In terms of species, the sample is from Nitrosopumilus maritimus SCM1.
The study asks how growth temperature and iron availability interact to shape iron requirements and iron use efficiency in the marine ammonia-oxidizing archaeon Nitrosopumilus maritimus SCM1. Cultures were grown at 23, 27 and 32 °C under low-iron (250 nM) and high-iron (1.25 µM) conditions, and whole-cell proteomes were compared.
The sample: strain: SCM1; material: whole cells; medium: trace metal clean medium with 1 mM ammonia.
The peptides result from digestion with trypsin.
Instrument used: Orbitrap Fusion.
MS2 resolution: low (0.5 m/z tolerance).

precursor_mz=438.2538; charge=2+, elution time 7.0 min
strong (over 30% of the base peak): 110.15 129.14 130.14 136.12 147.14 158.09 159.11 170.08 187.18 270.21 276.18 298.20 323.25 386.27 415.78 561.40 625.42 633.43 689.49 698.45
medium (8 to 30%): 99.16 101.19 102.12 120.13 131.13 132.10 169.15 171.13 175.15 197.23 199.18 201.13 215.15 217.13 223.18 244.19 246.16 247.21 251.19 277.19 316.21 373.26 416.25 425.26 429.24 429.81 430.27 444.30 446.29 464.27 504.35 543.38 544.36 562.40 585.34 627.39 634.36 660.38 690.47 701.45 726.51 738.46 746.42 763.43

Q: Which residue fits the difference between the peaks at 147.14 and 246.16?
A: The gap amounts to 99.02; the matching residue is valine (V) at residue mass 99.07.

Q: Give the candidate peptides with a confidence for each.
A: WKDTVVK (99%)

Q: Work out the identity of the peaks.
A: 129.14: y1-18 | 561.40: y5 | 147.14: y1 | 298.20: b2-17 | 689.49: y6 | 246.16: y2 | 430.27: b3 | 562.40: y5 isotope | 544.36: y5-17 | 690.47: y6 isotope | 543.38: y5-18 | 446.29: y4

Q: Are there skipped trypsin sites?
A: It contains 1, located after K2.